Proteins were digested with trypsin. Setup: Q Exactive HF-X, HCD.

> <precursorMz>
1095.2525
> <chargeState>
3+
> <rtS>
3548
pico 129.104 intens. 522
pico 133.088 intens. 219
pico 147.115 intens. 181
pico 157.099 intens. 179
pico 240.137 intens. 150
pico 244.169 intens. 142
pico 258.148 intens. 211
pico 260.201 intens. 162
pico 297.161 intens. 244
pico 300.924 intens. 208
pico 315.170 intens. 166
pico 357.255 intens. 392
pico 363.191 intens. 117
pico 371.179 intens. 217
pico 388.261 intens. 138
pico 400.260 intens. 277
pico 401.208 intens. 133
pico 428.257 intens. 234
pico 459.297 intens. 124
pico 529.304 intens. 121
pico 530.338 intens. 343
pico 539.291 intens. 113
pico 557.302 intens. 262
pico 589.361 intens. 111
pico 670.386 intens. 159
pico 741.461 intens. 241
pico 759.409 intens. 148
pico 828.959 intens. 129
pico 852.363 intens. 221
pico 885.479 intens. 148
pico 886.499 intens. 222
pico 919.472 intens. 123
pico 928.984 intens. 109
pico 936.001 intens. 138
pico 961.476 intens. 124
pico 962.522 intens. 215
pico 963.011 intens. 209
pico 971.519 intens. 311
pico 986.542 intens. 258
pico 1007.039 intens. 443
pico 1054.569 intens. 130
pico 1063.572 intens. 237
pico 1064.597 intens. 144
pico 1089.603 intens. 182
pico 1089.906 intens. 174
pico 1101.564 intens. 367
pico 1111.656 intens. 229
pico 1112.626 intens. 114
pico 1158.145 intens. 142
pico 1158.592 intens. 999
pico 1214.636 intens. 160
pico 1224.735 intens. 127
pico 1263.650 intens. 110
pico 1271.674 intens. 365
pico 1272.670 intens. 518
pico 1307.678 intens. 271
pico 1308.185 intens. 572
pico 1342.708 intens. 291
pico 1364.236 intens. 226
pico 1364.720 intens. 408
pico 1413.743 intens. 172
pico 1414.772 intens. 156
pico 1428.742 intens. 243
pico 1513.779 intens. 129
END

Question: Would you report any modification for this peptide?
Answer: No, there is none to report.

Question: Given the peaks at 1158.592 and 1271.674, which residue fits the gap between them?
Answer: Peak-to-peak difference 113.082; matches leucine or isoleucine (L/I), residue mass 113.084.

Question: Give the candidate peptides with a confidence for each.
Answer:
1) GVTGLELADILHIDHANTAALGDNLNDAAQIK (almost certain)

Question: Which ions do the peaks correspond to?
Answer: 129.104 [a2], 147.115 [y1], 157.099 [b2], 240.137 [b3-H2O], 258.148 [b3], 260.201 [y2], 297.161 [b4-H2O], 315.170 [b4], 388.261 [y3], 400.260 [a5], 401.208 [TGLE internal], 428.257 [b5], 459.297 [y4], 529.304 [a6], 530.338 [y5], 539.291 [b6-H2O], 557.302 [b6], 670.386 [b7], 759.409 [y7], 885.479 [b17^2+], 936.001 [b18^2+], 962.522 [b19-H2O^2+], 963.011 [b19-NH3^2+], 971.519 [b19^2+], 986.542 [y9], 1007.039 [b20^2+], 1054.569 [b21-H2O^2+], 1063.572 [b21^2+], 1064.597 [b11-H2O], 1101.564 [y10], 1158.592 [y11], 1214.636 [y23^2+], 1263.650 [y24-NH3^2+], 1271.674 [y12], 1272.670 [y12 isotope], 1307.678 [y25^2+], 1308.185 [y25^2+ isotope], 1342.708 [y13], 1364.236 [y26^2+], 1413.743 [y14], 1428.742 [y27^2+], 1513.779 [y29^2+]

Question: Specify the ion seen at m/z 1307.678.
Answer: Peak m/z 1307.678 -> y25^2+: the last 25 residues (ADILHIDHANTAALGDNLNDAAQIK), charge 2+.

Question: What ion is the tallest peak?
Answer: You are looking at y11 at m/z 1158.592, which corresponds to the last 11 residues (GDNLNDAAQIK), charge 1+.